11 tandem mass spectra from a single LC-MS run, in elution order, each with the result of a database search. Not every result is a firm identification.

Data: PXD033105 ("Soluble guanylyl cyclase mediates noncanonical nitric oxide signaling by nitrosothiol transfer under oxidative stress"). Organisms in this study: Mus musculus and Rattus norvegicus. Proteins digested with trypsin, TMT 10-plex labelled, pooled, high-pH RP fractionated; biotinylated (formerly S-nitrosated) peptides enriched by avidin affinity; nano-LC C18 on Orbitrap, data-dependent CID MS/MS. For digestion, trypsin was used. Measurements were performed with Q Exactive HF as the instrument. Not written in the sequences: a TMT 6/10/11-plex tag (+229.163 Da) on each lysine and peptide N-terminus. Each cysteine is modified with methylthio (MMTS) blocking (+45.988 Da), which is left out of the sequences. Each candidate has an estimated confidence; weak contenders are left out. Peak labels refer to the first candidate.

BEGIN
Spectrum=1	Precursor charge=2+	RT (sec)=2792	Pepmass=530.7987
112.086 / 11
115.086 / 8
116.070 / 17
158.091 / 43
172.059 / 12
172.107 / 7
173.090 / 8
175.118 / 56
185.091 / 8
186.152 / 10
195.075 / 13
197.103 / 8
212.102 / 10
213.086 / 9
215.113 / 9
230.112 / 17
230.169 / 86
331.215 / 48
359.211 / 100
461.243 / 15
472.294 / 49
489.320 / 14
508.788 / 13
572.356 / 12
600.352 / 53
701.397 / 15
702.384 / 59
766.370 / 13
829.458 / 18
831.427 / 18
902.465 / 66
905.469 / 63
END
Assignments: 175.118 y1 +R, 461.243 y4 +TQG, 702.384 y6 +LQ, 359.211 b1 +E, 472.294 b2 +L, 600.352 b3 +Q, 701.397 b4 +T, 829.458 b5 +Q, 158.091 y1-NH3, 215.113 y2-NH3, 331.215 a1, 572.356 a3, 212.102 int. QT-H2O, 230.112 int. QT, 112.086 immonium R-NH3, 230.169 tag ion
Candidate: ELQTQGR
Probability correct: 0.85
Close rivals: something unlisted (0.15)
Matched intensity: 68%

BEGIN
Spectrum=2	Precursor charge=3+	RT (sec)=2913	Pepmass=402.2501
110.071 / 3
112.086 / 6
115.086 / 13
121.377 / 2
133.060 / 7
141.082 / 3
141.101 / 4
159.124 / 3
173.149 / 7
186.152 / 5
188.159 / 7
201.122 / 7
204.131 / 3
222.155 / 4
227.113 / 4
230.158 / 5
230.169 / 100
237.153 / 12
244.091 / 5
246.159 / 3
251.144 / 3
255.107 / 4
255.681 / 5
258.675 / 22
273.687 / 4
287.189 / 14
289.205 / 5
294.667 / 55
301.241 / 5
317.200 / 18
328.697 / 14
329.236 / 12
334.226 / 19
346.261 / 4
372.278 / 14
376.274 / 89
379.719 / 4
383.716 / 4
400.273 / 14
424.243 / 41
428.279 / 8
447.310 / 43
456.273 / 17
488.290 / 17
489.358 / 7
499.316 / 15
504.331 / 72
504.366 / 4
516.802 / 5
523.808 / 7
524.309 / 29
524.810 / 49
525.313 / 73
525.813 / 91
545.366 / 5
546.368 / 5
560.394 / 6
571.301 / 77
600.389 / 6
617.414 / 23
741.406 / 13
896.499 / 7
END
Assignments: 376.274 y1 +K, 447.310 y2 +A, 504.331 y3 +G, 617.414 y4 +I, 317.200 b1 +S, 237.153 b2^2+ +R, 294.667 b3^2+ +D, 379.719 b5^2+ +IG, 600.389 y4-NH3, 456.273 b2-NH3, 571.301 b3-NH3, 741.406 b5-NH3, 289.205 a1, 112.086 immonium R-NH3, 230.169 tag ion
Candidate: SRDIGAK
Probability correct: 0.90
Matched intensity: 48%

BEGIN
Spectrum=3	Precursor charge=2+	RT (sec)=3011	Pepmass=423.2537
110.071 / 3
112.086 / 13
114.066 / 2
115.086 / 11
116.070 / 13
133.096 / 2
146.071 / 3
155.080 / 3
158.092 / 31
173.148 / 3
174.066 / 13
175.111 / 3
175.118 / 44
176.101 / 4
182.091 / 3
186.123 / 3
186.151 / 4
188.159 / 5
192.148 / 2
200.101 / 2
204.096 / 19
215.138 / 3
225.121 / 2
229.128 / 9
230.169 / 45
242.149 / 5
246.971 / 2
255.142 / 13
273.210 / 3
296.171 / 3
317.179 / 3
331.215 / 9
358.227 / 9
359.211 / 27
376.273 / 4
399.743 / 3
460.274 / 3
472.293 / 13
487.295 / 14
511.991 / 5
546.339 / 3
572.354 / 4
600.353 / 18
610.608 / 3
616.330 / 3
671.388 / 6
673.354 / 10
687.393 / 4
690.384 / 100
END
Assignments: none made
Candidate: no peptide assigned

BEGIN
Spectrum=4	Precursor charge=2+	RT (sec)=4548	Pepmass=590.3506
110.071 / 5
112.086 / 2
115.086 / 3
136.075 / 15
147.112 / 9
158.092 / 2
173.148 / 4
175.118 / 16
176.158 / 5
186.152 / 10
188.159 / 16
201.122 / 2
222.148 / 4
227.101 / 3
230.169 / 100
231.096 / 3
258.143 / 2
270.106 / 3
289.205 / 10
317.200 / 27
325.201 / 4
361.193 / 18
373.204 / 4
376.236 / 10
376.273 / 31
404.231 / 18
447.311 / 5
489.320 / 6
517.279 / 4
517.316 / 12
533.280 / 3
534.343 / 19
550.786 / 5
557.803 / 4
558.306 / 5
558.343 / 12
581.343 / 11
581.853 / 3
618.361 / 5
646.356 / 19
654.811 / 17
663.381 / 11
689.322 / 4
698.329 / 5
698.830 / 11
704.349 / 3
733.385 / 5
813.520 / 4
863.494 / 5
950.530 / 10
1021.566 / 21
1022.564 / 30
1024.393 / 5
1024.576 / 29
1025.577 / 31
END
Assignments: 376.273 y1 +K, 447.311 y2 +A, 534.343 y3 +S, 663.381 y4 +E, 863.494 y6 +SL, 317.200 b1 +S, 404.231 b2 +S, 517.316 b3 +L, 646.356 b4 +E, 733.385 b5 +S, 289.205 a1, 376.236 a2, 489.320 a3, 618.361 a4, 581.343 p-H2O^2+, 230.169 tag ion
Candidate: SSLESAK
Probability correct: 0.80
Close rivals: something unlisted (0.20)

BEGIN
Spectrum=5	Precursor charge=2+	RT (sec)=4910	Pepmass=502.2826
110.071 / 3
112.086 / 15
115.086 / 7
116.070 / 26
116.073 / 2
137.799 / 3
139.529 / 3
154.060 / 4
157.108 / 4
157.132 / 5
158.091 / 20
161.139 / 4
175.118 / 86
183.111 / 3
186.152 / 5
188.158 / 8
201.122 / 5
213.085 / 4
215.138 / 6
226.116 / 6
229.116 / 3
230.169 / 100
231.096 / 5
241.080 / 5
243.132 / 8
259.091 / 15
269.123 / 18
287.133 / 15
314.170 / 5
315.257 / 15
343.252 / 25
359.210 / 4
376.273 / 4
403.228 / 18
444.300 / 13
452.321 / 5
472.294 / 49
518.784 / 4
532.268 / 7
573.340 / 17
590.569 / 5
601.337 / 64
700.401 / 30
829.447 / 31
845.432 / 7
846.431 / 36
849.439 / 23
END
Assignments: none made
Candidate: no confident match

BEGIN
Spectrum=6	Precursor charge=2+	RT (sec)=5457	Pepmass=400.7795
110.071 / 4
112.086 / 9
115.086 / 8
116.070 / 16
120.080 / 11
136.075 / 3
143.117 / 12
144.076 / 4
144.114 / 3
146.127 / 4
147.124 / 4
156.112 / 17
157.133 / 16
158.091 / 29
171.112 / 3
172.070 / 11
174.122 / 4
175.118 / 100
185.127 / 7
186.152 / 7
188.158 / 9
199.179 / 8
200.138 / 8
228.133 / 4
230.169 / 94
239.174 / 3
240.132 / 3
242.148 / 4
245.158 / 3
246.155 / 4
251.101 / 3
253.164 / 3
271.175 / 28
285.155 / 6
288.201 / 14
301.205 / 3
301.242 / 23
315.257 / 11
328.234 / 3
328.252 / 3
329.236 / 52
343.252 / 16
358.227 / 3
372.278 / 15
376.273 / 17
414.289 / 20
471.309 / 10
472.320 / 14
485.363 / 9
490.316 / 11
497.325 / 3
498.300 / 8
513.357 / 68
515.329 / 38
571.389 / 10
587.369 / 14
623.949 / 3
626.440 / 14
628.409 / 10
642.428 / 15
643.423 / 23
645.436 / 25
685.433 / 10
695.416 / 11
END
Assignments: none made
Candidate: unidentified

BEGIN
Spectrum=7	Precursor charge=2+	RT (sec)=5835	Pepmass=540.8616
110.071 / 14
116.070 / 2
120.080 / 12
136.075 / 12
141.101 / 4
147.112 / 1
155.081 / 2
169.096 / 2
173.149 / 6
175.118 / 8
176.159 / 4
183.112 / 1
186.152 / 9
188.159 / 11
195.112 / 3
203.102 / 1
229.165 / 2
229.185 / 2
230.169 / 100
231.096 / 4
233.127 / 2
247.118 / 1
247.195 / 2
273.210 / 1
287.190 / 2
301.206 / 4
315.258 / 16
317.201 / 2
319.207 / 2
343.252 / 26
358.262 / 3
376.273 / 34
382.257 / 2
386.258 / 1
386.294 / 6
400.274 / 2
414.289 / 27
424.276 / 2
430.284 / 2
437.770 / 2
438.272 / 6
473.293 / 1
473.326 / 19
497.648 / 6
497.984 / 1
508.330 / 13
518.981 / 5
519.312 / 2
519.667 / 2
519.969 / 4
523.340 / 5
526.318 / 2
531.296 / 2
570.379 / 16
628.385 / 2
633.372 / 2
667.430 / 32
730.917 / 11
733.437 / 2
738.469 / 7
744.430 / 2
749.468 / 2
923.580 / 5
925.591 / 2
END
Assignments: none made
Candidate: not identified

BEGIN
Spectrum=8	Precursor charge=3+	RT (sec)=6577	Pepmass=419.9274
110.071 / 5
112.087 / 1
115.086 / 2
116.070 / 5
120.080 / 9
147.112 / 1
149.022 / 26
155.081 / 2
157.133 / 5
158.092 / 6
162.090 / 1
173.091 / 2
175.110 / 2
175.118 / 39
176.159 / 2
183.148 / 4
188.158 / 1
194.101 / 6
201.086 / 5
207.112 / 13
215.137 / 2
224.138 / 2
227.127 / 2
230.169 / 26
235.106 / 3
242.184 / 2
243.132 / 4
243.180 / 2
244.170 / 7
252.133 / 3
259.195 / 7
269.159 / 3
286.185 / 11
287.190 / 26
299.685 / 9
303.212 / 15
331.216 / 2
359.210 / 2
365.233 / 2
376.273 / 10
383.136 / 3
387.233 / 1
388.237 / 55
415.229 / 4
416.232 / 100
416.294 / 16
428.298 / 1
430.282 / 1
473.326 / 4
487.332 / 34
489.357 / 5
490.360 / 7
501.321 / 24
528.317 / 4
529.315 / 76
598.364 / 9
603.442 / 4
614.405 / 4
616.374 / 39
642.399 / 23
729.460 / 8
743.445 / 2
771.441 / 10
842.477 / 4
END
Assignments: none made
Candidate: no confident match

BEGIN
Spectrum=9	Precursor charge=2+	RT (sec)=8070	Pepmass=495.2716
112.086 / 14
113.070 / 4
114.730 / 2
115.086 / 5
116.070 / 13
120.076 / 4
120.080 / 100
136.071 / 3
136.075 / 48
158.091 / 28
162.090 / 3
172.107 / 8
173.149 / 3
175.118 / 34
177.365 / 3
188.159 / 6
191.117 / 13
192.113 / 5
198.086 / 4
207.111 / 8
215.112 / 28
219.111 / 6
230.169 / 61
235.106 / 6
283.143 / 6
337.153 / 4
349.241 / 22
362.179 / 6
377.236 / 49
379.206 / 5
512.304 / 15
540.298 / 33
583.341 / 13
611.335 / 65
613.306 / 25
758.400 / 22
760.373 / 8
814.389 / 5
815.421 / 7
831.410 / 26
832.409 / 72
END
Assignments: none made
Candidate: no peptide assigned

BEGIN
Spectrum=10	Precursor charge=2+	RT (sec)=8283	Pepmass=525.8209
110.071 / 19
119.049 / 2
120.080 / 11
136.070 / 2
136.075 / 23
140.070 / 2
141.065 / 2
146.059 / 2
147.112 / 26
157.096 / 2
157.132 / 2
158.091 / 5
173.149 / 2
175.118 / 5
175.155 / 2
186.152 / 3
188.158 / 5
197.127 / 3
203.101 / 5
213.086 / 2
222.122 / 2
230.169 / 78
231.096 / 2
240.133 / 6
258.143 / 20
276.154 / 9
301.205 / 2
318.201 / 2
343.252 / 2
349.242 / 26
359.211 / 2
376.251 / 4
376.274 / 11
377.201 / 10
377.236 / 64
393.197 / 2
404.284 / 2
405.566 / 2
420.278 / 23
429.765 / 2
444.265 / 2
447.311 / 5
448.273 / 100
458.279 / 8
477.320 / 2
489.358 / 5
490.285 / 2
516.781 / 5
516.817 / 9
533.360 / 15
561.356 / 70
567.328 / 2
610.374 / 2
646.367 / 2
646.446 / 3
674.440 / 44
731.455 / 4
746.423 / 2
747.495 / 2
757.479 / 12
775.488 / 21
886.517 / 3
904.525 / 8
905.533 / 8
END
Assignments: none made
Candidate: unknown

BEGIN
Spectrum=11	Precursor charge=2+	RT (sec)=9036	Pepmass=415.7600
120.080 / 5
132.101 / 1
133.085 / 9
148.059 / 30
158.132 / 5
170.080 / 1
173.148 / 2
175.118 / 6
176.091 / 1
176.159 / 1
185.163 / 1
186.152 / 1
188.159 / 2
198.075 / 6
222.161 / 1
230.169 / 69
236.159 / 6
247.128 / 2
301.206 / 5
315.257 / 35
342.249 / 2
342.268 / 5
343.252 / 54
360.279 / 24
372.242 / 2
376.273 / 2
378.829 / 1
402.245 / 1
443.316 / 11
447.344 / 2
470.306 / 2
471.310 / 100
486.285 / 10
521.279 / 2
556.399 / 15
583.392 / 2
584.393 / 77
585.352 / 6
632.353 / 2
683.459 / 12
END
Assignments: none made
Candidate: no peptide assigned